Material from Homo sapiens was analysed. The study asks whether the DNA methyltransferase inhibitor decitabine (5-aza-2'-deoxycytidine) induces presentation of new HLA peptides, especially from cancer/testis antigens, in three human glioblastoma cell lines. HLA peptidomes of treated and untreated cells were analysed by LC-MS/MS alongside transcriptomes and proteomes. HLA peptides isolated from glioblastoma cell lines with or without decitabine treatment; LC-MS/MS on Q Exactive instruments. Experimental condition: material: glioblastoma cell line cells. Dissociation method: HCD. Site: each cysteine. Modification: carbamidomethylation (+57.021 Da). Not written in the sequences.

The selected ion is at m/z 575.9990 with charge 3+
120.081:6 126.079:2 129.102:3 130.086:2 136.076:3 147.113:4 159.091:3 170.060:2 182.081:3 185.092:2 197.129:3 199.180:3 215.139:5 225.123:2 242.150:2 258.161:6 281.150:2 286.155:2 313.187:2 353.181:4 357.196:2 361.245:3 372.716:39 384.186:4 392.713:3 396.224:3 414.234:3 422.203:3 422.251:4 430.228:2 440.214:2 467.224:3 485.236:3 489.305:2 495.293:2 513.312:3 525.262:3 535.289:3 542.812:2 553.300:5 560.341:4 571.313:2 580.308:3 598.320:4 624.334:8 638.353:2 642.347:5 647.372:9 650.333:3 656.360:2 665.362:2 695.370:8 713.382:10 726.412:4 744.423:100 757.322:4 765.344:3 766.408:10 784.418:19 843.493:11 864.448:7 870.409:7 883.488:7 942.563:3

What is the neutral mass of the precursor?
Mass (neutral) 1724.975 Da, computed as (m/z − 1.00728) × 3.

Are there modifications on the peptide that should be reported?
The answer is no.

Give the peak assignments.
129.102 y_1-H2O | 130.086 y_1-NH3 | 147.113 y_1 | 185.092 PS internal | 197.129 VP internal | 215.139 a_2 | 225.123 b_2-H2O | 242.150 LQ internal | 313.187 AAAV internal | 353.181 b_3-H2O | 361.245 y_3 | 372.716 y_7++ | 384.186 PSAQ internal | 414.234 AQTL internal | 422.251 y_8++ | 440.214 b_4-H2O | 485.236 PSAQT internal | 489.305 y_4 | 553.300 b_5-H2O | 560.341 y_5 | 571.313 b_5 | 598.320 PSAQTL internal | 624.334 b_6-H2O | 642.347 b_6 | 647.372 y_6 | 695.370 b_7-H2O | 713.382 b_7 | 726.412 y_7-H2O | 744.423 y_7 | 766.408 b_8-H2O | 784.418 b_8 | 843.493 y_8 | 883.488 b_9 | 942.563 y_9

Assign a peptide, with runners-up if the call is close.
ELQSLAAAVVPSAQTLK (prob. 99%)

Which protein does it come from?
cGMP-specific 3',5'-cyclic phosphodiesterase (PDE5A, O76074), residues 539 to 555.

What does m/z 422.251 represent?
That peak, m/z 422.251, is y_8++: the last 8 residues (VPSAQTLK), charge 2+.

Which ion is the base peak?
It is y_7 at m/z 744.423: the last 7 residues (PSAQTLK), charge 1+.